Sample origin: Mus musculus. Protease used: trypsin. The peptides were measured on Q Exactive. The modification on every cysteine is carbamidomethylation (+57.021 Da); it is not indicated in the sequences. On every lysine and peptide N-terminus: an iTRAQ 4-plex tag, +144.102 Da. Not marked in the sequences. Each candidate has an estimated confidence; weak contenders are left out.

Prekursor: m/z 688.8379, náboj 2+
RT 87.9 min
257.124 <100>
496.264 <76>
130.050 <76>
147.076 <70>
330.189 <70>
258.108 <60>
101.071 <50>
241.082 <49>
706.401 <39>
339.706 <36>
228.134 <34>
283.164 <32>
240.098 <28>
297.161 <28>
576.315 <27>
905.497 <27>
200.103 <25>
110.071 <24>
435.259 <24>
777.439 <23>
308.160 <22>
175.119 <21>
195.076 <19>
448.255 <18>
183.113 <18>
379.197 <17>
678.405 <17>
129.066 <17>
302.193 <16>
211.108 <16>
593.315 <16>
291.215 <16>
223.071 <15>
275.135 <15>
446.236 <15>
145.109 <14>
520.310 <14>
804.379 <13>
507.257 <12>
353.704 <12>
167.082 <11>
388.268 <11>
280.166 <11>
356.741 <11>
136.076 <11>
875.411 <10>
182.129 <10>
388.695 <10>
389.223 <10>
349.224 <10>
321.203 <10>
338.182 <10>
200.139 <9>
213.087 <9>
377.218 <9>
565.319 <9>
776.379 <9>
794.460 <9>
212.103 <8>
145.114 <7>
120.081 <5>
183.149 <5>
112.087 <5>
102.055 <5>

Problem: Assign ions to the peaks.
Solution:
  257.124 y2-H2O
  496.264 b4-H3PO4
  130.050 y1-NH3
  147.076 y1
  330.189 b2
  258.108 y2-NH3
  101.071 imm. Q
  706.401 b6-H3PO4
  905.497 b8-H3PO4
  777.439 b7-H3PO4
  129.066 y1-H2O
  302.193 a2
  593.315 b5-H3PO4
  275.135 y2
  145.109 tag ion
  804.379 b6
  875.411 b7
  776.379 a6

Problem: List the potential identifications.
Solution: GQPS(ph)PLAQVQQ
Estimated confidence: 99%

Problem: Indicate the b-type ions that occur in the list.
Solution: b2, b6 and b7.

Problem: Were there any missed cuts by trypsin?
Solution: No.

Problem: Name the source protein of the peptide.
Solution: Mitogen-activated protein kinase 8 (Mapk8, Q91Y86), residues 374 to 384.